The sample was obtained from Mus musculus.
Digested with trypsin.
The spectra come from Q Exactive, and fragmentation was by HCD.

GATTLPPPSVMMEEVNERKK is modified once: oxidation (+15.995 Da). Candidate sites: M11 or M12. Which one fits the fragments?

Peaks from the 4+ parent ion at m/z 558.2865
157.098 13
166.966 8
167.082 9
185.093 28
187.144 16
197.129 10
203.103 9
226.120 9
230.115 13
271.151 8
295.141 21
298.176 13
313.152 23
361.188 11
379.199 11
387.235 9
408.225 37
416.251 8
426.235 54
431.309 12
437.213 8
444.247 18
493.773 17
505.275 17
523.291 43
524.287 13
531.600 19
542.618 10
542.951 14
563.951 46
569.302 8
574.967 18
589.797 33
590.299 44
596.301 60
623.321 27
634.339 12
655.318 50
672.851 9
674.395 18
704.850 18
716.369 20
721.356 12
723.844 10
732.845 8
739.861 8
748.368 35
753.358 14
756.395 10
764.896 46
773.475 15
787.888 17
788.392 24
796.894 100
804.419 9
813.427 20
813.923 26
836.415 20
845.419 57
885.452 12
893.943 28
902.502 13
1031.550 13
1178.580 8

ion(s): y9++ at 589.797 and y9 at 1178.580 | fits: M12 | does not fit: M11. The modification is placed on M12, which gives GATTLPPPSVMM[Oxidation]EEVNERKK.

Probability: 98%
Annotated peaks: 431.309 is y3; 674.395 is y5; 387.235 is y6++; 902.502 is y7; 1031.550 is y8; 1178.580 is y9; 589.797 is y9++; 655.318 is y10++; 437.213 is y10+++; 704.850 is y11++; 748.368 is y12++; 796.894 is y13++; 531.600 is y13+++; 845.419 is y14++; 563.951 is y14+++; 893.943 is y15++; 596.301 is y15+++; 230.115 is b3; 444.247 is b5; 623.321 is y10-CH4SO++; 672.851 is y11-CH4SO++; 716.369 is y12-CH4SO++; 739.861 is y12-NH3++; 764.896 is y13-CH4SO++; 787.888 is y13-H2O++; 813.427 is y14-CH4SO++; 836.415 is y14-H2O++; 313.152 is b4-H2O; 426.235 is b5-H2O; 523.291 is b6-H2O; 804.419 is b9-H2O; 416.251 is a5; 157.098 is PS-CO internal; 167.082 is PS-H2O internal; 185.093 is PS internal; 203.103 is TT internal; 379.199 is PPPS internal; 590.299 is y9++ isotope; 788.392 is y13-H2O++ isotope; 813.923 is y14-CH4SO++ isotope